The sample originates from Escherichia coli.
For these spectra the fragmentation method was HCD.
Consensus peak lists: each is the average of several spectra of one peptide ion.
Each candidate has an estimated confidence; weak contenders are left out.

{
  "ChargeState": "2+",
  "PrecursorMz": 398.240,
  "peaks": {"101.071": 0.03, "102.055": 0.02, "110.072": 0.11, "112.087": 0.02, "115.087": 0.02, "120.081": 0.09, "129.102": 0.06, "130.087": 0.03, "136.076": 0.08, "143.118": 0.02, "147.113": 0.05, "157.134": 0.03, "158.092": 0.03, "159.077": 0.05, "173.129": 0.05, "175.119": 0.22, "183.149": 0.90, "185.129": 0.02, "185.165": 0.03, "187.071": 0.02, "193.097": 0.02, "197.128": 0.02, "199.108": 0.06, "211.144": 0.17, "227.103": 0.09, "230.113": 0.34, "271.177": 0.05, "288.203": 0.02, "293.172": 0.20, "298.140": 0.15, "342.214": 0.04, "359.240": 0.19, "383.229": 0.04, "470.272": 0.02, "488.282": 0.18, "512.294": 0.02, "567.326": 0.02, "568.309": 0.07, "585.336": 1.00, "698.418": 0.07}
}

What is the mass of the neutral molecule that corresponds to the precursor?
794.465 Da, where the mass equals 2 times (m/z − 1.00728).

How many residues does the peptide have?
Number of residues: 7.

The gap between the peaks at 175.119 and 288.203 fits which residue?
The peaks are 113.084 apart, matching leucine or isoleucine (L/I) with residue mass 113.084.

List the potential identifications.
PLPEAIR
Conf.: 99%

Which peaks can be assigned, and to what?
175.119 -> y1 | 288.203 -> y2 | 359.240 -> y3 | 488.282 -> y4 | 585.336 -> y5 | 293.172 -> y5^2 | 698.418 -> y6 | 211.144 -> b2 | 158.092 -> y1-NH3 | 271.177 -> y2-NH3 | 342.214 -> y3-NH3 | 470.272 -> y4-H2O | 567.326 -> y5-H2O | 568.309 -> y5-NH3 | 183.149 -> a2 | 157.134 -> int. AI-CO | 185.129 -> int. AI | 199.108 -> int. PE-CO | 227.103 -> int. PE | 298.140 -> int. PEA | 102.055 -> E immonium | 112.087 -> R-NH3 immonium